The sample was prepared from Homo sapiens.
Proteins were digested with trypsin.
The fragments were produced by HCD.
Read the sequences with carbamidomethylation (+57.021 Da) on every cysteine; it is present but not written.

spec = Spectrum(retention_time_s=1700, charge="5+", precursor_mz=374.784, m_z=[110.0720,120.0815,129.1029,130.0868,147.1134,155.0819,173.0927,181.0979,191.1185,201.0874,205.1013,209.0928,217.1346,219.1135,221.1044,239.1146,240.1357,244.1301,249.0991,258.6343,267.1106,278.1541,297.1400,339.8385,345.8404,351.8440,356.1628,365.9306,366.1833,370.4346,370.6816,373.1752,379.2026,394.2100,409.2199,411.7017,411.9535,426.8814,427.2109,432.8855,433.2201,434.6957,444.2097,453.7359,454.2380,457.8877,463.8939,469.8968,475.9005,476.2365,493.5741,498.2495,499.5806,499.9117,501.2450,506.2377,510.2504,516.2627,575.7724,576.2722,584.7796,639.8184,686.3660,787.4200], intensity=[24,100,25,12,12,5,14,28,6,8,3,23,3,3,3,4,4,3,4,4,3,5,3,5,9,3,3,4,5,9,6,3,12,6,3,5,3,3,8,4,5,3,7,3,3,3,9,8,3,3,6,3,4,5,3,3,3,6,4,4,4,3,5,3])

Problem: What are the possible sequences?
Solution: EPFAEKDEHTGIHTMK (confidence 99%)

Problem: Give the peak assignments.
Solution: 110.0720 = H immonium | 120.0815 = F immonium | 129.1029 = y1-H2O | 130.0868 = y1-NH3 | 147.1134 = y1 | 173.0927 = int. AE-CO | 181.0979 = y3-H2O(2+) | 191.1185 = int. FA-CO | 201.0874 = int. AE | 209.0928 = b2-H2O | 219.1135 = int. FA | 221.1044 = int. HT-H2O | 239.1146 = int. HT | 244.1301 = int. KD | 249.0991 = int. EH-H2O | 258.6343 = y4(2+) | 267.1106 = int. EH | 278.1541 = y2 | 351.8440 = y9(3+) | 356.1628 = b3-H2O | 373.1752 = int. EKD | 379.2026 = y3 | 394.2100 = y7(2+) | 409.2199 = int. HTGI | 432.8855 = y11(3+) | 433.2201 = y11(3+) isotope | 444.2097 = int. AEKD | 453.7359 = y8-H2O(2+) | 454.2380 = y8-H2O(2+) isotope | 475.9005 = y12(3+) | 476.2365 = y12(3+) isotope | 498.2495 = y4-H2O | 499.5806 = y13(3+) | 499.9117 = y13(3+) isotope | 516.2627 = y4 | 575.7724 = y10-H2O(2+) | 576.2722 = y10-H2O(2+) isotope | 584.7796 = y10(2+) | 639.8184 = y11-H2O(2+) | 686.3660 = y6 | 787.4200 = y7

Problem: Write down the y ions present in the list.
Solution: y1, y2, y3, y4, y6, y7, y9, y10, y11, y12 and y13.